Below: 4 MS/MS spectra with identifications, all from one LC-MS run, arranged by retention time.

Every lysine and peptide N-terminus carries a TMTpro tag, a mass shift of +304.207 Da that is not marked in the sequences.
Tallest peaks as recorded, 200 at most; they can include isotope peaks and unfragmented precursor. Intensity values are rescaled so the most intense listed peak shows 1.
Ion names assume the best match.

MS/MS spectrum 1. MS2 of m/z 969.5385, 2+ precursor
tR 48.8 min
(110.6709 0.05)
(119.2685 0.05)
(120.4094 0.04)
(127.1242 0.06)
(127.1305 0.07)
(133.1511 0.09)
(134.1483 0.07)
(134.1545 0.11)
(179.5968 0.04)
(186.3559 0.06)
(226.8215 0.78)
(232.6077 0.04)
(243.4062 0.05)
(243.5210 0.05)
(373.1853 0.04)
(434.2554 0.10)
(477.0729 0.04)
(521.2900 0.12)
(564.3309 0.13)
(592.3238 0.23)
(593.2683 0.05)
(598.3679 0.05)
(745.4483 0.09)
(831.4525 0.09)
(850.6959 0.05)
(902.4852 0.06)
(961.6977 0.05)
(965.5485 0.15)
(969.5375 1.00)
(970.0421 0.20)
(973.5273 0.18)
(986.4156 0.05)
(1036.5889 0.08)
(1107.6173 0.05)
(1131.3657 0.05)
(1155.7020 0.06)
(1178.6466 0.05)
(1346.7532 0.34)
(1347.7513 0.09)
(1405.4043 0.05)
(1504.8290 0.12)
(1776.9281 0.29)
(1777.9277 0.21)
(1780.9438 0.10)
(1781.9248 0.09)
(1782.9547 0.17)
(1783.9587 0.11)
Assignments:
  598.3679 y6
  965.5485 y10
  1036.5889 y11
  1107.6173 y12
  1178.6466 y13
  1346.7532 y15
  1504.8290 y17
  434.2554 b1
  521.2900 b2
  592.3238 b3
  831.4525 b6
  902.4852 b7
  973.5273 b8
  564.3309 a3
  969.5375 parent++
  127.1242 reporter
  127.1305 reporter
  133.1511 reporter
  134.1483 reporter
  134.1545 reporter
  970.0421 parent++ isotope
  1347.7513 y15 isotope
ID: ESAPAAAAPAAQPALAAR
Certainty: fairly confident, 90%

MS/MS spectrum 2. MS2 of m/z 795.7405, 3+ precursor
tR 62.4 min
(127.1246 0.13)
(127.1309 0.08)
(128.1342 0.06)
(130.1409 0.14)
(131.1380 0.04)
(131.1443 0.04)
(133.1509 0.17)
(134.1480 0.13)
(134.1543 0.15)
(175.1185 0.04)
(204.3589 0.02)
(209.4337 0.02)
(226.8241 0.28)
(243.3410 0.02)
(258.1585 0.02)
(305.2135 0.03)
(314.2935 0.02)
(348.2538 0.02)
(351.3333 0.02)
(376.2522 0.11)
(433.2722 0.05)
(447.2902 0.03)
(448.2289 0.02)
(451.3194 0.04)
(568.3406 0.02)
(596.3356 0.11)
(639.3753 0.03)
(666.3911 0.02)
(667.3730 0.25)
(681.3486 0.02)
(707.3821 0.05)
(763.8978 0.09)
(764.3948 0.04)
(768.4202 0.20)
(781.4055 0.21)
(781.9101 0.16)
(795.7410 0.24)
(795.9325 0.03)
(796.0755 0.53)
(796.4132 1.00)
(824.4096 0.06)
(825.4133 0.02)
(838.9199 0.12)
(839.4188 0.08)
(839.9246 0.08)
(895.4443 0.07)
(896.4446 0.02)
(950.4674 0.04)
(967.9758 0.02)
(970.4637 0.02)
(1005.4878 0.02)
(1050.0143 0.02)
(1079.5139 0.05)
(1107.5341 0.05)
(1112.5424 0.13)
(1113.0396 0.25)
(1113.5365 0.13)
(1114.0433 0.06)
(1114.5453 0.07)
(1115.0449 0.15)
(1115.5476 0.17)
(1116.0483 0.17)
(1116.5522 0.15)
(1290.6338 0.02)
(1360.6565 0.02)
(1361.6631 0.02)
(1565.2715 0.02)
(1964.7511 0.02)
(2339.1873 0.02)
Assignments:
  175.1185 y1
  707.3821 y5
  950.4674 y7
  1079.5139 y8
  781.4055 y13++
  838.9199 y14++
  1005.4878 y17++
  376.2522 b1
  447.2902 b2
  824.4096 b5
  895.4443 b6
  967.9758 b15++
  1360.6565 y11-NH3
  348.2538 a1
  796.4132 a5
  795.7410 parent+++
  305.2135 intact tag
  127.1246 reporter
  127.1309 reporter
  128.1342 reporter
  130.1409 reporter
  131.1380 reporter
  131.1443 reporter
  133.1509 reporter
  134.1480 reporter
  134.1543 reporter
  781.9101 y13++ isotope
  796.0755 parent+++ isotope
  825.4133 b5 isotope
  839.4188 y14++ isotope
  839.9246 y14++ 2nd isotope
  896.4446 b6 isotope
  1361.6631 y11-NH3 isotope
ID: AAFDDAIAARENEQQYIR
Certainty: confident, 99%

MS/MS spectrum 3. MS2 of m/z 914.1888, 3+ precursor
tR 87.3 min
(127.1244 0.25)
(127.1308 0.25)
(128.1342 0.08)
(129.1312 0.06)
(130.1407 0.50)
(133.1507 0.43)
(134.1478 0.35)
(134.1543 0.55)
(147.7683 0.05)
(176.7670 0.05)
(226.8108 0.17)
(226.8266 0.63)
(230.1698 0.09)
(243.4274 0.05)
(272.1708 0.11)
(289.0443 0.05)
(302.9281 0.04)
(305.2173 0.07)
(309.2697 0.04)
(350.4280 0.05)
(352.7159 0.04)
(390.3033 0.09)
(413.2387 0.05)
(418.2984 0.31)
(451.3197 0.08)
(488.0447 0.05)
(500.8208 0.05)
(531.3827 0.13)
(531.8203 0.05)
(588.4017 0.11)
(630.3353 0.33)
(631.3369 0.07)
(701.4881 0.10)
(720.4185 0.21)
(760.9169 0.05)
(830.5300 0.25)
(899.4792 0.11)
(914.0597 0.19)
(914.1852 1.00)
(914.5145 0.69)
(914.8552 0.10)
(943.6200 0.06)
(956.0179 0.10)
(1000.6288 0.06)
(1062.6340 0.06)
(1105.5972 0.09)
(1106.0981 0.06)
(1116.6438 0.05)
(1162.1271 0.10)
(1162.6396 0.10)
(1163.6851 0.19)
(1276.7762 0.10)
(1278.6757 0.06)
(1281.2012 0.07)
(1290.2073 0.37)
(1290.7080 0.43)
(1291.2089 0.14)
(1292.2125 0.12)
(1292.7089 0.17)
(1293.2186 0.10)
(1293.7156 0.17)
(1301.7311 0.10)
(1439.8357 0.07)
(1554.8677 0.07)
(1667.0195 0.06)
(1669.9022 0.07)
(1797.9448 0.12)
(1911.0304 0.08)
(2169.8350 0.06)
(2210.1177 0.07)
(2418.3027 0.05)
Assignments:
  272.1708 y2
  630.3353 y5
  1062.6340 y6
  531.8203 y6++
  1163.6851 y7
  1276.7762 y8
  1439.8357 y9
  720.4185 y9++
  1554.8677 y10
  1669.9022 y11
  1797.9448 y13
  899.4792 y13++
  1911.0304 y14
  956.0179 y14++
  1105.5972 y17++
  1162.1271 y18++
  418.2984 b1
  531.3827 b2
  588.4017 b3
  701.4881 b4
  830.5300 b5
  943.6200 b6
  1000.6288 b7
  1301.7311 b10
  390.3033 a1
  914.1852 parent+++
  413.2387 internal LGLE
  127.1244 reporter
  127.1308 reporter
  128.1342 reporter
  129.1312 reporter
  130.1407 reporter
  133.1507 reporter
  134.1478 reporter
  134.1543 reporter
  631.3369 y5 isotope
  914.5145 parent+++ isotope
  914.8552 parent+++ 2nd isotope
  1106.0981 y17++ isotope
ID: ILGLEIGADDYITKPFNPR
Certainty: confident, 99%

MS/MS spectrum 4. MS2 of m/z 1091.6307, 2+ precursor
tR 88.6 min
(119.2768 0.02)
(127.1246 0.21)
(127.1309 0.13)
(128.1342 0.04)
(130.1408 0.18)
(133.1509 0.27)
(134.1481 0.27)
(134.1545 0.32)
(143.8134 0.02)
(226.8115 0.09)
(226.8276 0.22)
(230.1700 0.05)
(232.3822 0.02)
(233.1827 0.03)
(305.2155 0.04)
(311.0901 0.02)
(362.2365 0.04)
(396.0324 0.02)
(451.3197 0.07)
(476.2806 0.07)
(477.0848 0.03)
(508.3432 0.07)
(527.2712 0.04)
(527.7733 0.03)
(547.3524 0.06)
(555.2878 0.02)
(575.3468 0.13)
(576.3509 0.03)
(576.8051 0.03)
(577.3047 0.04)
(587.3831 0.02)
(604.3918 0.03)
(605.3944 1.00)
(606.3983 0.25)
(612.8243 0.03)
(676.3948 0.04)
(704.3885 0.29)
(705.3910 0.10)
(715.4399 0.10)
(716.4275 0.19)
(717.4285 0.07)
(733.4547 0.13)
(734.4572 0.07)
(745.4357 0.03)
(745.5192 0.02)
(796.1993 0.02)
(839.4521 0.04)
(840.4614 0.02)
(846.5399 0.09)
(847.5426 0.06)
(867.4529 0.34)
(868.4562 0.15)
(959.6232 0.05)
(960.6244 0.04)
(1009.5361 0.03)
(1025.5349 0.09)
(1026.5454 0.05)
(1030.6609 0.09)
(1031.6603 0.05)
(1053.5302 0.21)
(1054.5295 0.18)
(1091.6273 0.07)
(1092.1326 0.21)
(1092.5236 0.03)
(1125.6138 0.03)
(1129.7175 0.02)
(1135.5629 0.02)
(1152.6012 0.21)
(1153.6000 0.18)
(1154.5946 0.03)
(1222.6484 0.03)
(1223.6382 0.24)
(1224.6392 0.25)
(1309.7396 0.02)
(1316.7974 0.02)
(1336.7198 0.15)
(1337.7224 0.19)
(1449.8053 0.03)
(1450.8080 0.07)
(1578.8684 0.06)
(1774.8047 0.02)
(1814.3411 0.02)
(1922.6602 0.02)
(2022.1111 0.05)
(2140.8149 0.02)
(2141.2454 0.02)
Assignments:
  451.3197 y1
  508.3432 y2
  605.3944 y3
  733.4547 y4
  846.5399 y5
  959.6232 y6
  1030.6609 y7
  1129.7175 y8
  362.2365 b1
  476.2806 b2
  575.3468 b3
  704.3885 b4
  867.4529 b5
  1053.5302 b6
  1152.6012 b7
  1223.6382 b8
  1336.7198 b9
  1449.8053 b10
  587.3831 y3-H2O
  715.4399 y4-H2O
  716.4275 y4-NH3
  1135.5629 b7-NH3
  547.3524 a3
  676.3948 a4
  1025.5349 a6
  1091.6273 parent++
  305.2155 intact tag
  127.1246 reporter
  127.1309 reporter
  128.1342 reporter
  130.1408 reporter
  133.1509 reporter
  134.1481 reporter
  134.1545 reporter
  576.3509 b3 isotope
  606.3983 y3 isotope
  705.3910 b4 isotope
  717.4285 y4-NH3 isotope
  734.4572 y4 isotope
  847.5426 y5 isotope
  868.4562 b5 isotope
  960.6244 y6 isotope
  1026.5454 a6 isotope
  1031.6603 y7 isotope
  1054.5295 b6 isotope
  1153.6000 b7 isotope
  1154.5946 b7 2nd isotope
  1224.6392 b8 isotope
  1337.7224 b9 isotope
ID: GNVEYWVALIQPGK
Certainty: confident, 99%

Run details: Cleavage enzyme: trypsin. The measurements were made on Orbitrap Fusion Lumos.